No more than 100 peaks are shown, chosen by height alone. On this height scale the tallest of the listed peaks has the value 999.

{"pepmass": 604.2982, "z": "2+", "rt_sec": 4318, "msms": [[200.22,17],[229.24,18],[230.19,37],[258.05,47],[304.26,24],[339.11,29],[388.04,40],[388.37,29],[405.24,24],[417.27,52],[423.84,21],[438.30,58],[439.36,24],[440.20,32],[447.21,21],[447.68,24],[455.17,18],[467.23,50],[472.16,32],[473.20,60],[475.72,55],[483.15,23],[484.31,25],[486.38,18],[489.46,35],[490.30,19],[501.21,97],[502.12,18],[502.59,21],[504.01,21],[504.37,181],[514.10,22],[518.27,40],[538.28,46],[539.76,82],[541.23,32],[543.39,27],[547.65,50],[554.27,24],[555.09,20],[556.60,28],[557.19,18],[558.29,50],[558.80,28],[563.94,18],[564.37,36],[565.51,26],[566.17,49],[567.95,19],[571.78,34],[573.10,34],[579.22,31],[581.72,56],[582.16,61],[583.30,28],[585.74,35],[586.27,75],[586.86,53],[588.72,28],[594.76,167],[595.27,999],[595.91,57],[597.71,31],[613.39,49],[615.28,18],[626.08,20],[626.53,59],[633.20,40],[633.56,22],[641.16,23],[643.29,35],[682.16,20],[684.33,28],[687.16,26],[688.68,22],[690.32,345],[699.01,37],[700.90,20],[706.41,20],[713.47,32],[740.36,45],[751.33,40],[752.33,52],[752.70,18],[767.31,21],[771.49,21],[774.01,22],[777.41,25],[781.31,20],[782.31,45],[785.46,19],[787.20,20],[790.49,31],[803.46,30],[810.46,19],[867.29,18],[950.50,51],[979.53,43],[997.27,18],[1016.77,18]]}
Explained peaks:
304.26 y2
417.27 y3
504.37 y4
690.32 y6
803.46 y7
950.50 y8
258.05 b2
405.24 b3
518.27 b4
501.21 b4-17
558.29 b5-17
230.19 a2
595.27 precursor-18(2+)
502.12 b4-17+i
Possible identities:
1. QEFLGESLER (99%)
Calculated monoisotopic mass: 1206.5881 Da
Precursor mass error: -5.1 ppm
Intensity explained: 41%
Cleavages seen: 6 of 9
Source protein: Uncharacterized protein (AB1Y20_006472, A0AB34J0R2)
Residues: 98-107

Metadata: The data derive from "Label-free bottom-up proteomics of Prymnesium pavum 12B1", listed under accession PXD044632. Sample source (organism): Prymnesium parvum. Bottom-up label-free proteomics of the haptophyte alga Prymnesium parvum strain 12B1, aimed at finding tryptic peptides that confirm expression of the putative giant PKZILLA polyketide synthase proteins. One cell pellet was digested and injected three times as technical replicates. Sample conditions: strain: 12B1; material: lyophilized cell pellet; extract: tryptic peptides (urea/SDS lysate). Digestion of the proteins employed trypsin. The measurements used Orbitrap Fusion as the mass spectrometer and CID for fragmentation. Fragment tolerance: 0.5 m/z.